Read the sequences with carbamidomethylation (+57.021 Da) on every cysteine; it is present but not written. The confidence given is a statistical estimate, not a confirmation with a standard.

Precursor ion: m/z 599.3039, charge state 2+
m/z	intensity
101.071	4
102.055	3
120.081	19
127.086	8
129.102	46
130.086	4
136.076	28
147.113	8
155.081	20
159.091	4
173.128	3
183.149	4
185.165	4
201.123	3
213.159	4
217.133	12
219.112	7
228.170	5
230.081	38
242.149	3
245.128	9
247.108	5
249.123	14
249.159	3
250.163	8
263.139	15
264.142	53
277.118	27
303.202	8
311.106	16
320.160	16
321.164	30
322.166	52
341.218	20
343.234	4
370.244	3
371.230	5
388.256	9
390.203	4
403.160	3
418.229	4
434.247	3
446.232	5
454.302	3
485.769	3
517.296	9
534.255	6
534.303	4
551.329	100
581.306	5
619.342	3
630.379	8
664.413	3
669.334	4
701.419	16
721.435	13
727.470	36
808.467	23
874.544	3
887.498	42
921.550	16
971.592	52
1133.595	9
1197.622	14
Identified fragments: [(147.113, "y1 +K"), (303.202, "y3 +GV"), (418.229, "y4 +D"), (517.296, "y5 +V"), (630.379, "y6 +I"), (701.419, "y7 +A"), (887.498, "y8 +W"), (311.106, "b2 +YM(ox)"), (129.102, "y1-H2O"), (130.086, "y1-NH3"), (228.170, "y2-H2O"), (247.108, "b2-CH4SO"), (136.076, "imm Y"), (159.091, "imm W")]
Best candidate: YM(ox)WAIVDGVK
Match confidence: 99%
Modified residues: oxidation on M2; Chemical formula: C56H84N12O15S; Theoretical neutral mass: 1196.5900 Da; Precursor mass error: +2.7 ppm; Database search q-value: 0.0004

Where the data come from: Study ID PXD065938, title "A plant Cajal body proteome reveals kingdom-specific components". The biological source of the sample is Nicotiana benthamiana. Sample conditions: material: leaf nuclear fractions and isolated Cajal bodies; extract: fluorescence-activated sorted nuclei and particles, crosslink reversed; method: label-free, Orbitrap Exploris 480, top20 HCD; pooled peak list. The protein sample was treated with trypsin for digestion. Charge deconvolution was applied to those fragments whose charge was readable.